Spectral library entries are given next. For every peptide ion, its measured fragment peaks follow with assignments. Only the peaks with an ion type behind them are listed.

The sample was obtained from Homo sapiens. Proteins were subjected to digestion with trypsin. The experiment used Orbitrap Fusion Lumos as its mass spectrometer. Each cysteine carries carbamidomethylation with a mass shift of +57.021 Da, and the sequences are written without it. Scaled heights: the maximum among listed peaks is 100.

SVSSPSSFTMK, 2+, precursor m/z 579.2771
peak_mz 120.081; rel_int 7; annotation immonium F
peak_mz 129.102; rel_int 12; annotation y1-H2O
peak_mz 130.086; rel_int 8; annotation y1-NH3
peak_mz 147.113; rel_int 13; annotation y1
peak_mz 159.113; rel_int 100; annotation a2
peak_mz 169.097; rel_int 5; annotation b2-H2O
peak_mz 185.092; rel_int 6; annotation SP internal
peak_mz 187.108; rel_int 30; annotation b2
peak_mz 256.129; rel_int 5; annotation b3-H2O
peak_mz 379.200; rel_int 7; annotation y3
peak_mz 399.197; rel_int 17; annotation y7++
peak_mz 440.215; rel_int 7; annotation b5-H2O
peak_mz 700.336; rel_int 6; annotation y6
peak_mz 797.386; rel_int 47; annotation y7
peak_mz 884.417; rel_int 10; annotation y8
peak_mz 953.447; rel_int 5; annotation y9-H2O
peak_mz 971.449; rel_int 78; annotation y9
ID confidence: confident

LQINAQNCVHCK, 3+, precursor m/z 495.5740
peak_mz 129.102; rel_int 43; annotation y1-H2O
peak_mz 130.086; rel_int 21; annotation y1-NH3
peak_mz 147.112; rel_int 46; annotation y1
peak_mz 225.124; rel_int 34; annotation b2-NH3
peak_mz 242.149; rel_int 100; annotation b2
peak_mz 307.144; rel_int 43; annotation y2
peak_mz 444.203; rel_int 61; annotation y3
peak_mz 508.723; rel_int 29; annotation y8++
peak_mz 565.745; rel_int 34; annotation y9++
peak_mz 622.286; rel_int 27; annotation y10++
peak_mz 677.807; rel_int 25; annotation y11-NH3++
peak_mz 703.302; rel_int 27; annotation y5
peak_mz 817.342; rel_int 53; annotation y6
peak_mz 945.397; rel_int 24; annotation y7
peak_mz 1016.440; rel_int 40; annotation y8
peak_mz 1130.478; rel_int 27; annotation y9
ID confidence: confident

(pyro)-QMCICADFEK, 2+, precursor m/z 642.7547
peak_mz 120.080; rel_int 35; annotation immonium F
peak_mz 129.102; rel_int 22; annotation y1-H2O
peak_mz 133.042; rel_int 44; annotation immonium C(cam)
peak_mz 147.112; rel_int 17; annotation y1
peak_mz 347.101; rel_int 23; annotation CAD internal
peak_mz 403.110; rel_int 100; annotation b3
peak_mz 423.224; rel_int 28; annotation y3
peak_mz 538.251; rel_int 21; annotation y4
peak_mz 609.287; rel_int 27; annotation y5
peak_mz 769.318; rel_int 84; annotation y6
peak_mz 882.399; rel_int 21; annotation y7
ID confidence: confident